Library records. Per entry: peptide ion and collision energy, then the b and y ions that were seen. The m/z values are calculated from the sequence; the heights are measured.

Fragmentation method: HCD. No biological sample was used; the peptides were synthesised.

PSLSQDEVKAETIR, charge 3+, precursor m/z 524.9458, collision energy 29
```
738.389 100 "y_13^2"
638.331 55 "y_11^2"
694.873 51 "y_12^2"
589.330 34 "y_5"
717.425 22 "y_6"
185.092 17 "b_2"
359.216 10 "y_6^2"
175.119 9 "y_1"
408.751 9 "y_7^2"
518.293 9 "y_4"
594.815 9 "y_10^2"
628.294 7 "b_6"
757.336 7 "b_7"
816.494 7 "y_7"
1060.563 7 "y_9"
389.251 6 "y_3"
530.785 5 "y_9^2"
298.176 4 "b_3"
473.272 4 "y_8^2"
945.536 4 "y_8"
856.405 3 "b_8"
385.208 2 "b_4"
1275.654 2 "y_11"
288.203 1 "y_2"
528.272 1 "b_10^2"
1188.622 1 "y_10"
```

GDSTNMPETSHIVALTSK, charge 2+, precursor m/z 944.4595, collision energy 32
```
1282.700 100 "y_12"
764.395 25 "y_14^2"
641.854 24 "y_12^2"
335.193 23 "y_3"
519.314 20 "y_5"
234.145 19 "y_2"
618.382 19 "y_6"
606.219 14 "b_6"
1056.605 12 "y_10"
448.277 10 "y_4"
731.466 10 "y_7"
1413.741 10 "y_13"
147.113 8 "y_1"
868.525 8 "y_8"
955.557 8 "y_9"
260.088 7 "b_3"
707.374 7 "y_13^2"
475.178 6 "b_5"
1185.647 6 "y_11"
1270.537 5 "b_12"
1553.726 5 "b_15"
173.056 4 "b_2"
1369.605 4 "b_13"
1440.642 4 "b_14"
1527.784 4 "y_14"
361.135 3 "b_4"
1157.453 2 "b_11"
```

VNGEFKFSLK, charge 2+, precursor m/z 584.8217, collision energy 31
```
955.525 100 "y_8"
535.287 98 "y_9^2"
769.461 48 "y_6"
478.266 47 "y_8^2"
147.113 40 "y_1"
214.119 39 "b_2"
1069.568 34 "y_9"
494.297 33 "y_4"
622.392 23 "y_5"
347.229 18 "y_3"
898.503 15 "y_7"
260.197 13 "y_2"
271.140 11 "b_3"
1022.531 7 "b_9"
400.183 6 "b_4"
909.446 6 "b_8"
385.234 5 "y_6^2"
822.414 3 "b_7"
449.755 2 "y_7^2"
```

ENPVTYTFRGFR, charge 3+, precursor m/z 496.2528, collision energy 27
```
622.333 100 "y_10^2"
524.272 52 "y_8^2"
573.806 20 "y_9^2"
473.748 12 "y_7^2"
244.093 5 "b_2"
392.217 4 "y_6^2"
175.119 1 "y_1"
```

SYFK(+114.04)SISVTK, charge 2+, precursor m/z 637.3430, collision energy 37
```
634.377 100 "y_6"
248.160 65 "y_2"
434.261 50 "y_4"
251.103 46 "b_2"
876.515 46 "y_7"
1023.583 42 "y_8"
147.113 30 "y_1"
512.295 21 "y_8^2"
547.345 19 "y_5"
347.229 16 "y_3"
438.761 5 "y_7^2"
398.171 3 "b_3"
640.309 3 "b_4"
```

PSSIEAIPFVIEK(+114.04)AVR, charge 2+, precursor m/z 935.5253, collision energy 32
```
1172.679 100 "y_9"
585.288 23 "b_6"
1285.763 10 "y_10"
1356.800 8 "y_11"
514.251 7 "b_5"
1485.842 7 "y_12"
272.124 5 "b_3"
698.372 5 "b_7"
385.208 4 "b_4"
829.489 3 "y_6"
1075.626 3 "y_8"
185.092 2 "b_2"
587.362 2 "y_4"
928.557 2 "y_7"
586.843 1 "y_9^2"
716.405 1 "y_5"
```

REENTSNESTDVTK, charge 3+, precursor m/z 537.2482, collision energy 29
```
650.336 100 "y_6"
893.421 84 "y_8"
630.284 78 "b_5"
529.237 77 "b_4"
779.378 50 "y_7"
563.304 48 "y_5"
717.316 44 "b_6"
248.160 34 "y_2"
831.359 32 "b_7"
415.194 25 "b_3"
480.704 23 "b_8^2"
462.256 19 "y_4"
315.646 17 "b_5^2"
347.229 16 "y_3"
147.113 12 "y_1"
980.453 12 "y_9"
286.151 9 "b_2"
960.402 5 "b_8"
265.122 4 "b_4^2"
447.214 4 "y_8^2"
282.155 2 "y_5^2"
359.162 2 "b_6^2"
```